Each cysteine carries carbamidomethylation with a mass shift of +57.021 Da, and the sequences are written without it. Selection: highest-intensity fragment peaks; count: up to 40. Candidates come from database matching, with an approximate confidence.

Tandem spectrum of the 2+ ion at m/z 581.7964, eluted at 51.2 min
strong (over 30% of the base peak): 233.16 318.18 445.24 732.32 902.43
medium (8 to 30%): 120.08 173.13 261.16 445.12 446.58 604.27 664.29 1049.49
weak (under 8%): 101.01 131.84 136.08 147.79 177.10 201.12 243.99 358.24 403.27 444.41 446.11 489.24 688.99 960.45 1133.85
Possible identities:
1. IFGIQDGEQR	confident
Chemical formula: C50H79N15O17
Error: +0.4 ppm
Bond coverage: 6 of 9
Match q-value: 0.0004
From protein: Complement C3 (C3, P01024)
Location: 272-281
Organism: Homo sapiens
Measured neutral mass: 1161.578 Da
Interpreted peaks:
| m/z | ion |
|---|---|
| 902.43 | y8 |
| 732.32 | y6 |
| 233.16 | a2 |
| 318.18 | b3 |
| 1049.49 | y9 |
| 604.27 | y5 |
| 261.16 | b2 |
| 120.08 | imm(F) |
| 489.24 | y4 |

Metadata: Origin (species): Homo sapiens. Experimental condition: material: tracheal aspirate; clinical group: intubated premature infant with lung injury. Enzymatic digestion was performed using trypsin. Acquired on Q Exactive with HCD.